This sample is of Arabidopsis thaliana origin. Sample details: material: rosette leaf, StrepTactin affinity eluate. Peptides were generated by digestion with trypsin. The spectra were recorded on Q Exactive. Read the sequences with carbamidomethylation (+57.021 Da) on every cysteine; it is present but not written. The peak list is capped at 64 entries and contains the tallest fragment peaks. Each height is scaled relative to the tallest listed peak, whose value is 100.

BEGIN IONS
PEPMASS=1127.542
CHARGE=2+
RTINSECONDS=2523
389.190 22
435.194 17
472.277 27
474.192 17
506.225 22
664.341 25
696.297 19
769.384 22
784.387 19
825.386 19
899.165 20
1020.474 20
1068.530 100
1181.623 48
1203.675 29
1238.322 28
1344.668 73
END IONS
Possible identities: {"DVYGAFEQYLGLEHADTTPK": 0.90}
PTMs: none; Elemental formula: C102H148N24O34; Calculated mass: 2253.0590 Da; Bond coverage: 7 of 19; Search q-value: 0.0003; Precursor neutral mass: 2253.069 Da
Fragment annotation:
m/z 435.194: b4+
m/z 506.225: b5+
m/z 664.341: y12-NH3++
m/z 769.384: y7+
m/z 1020.474: y18++
m/z 1068.530: y10+
m/z 1181.623: y11+
m/z 1344.668: y12+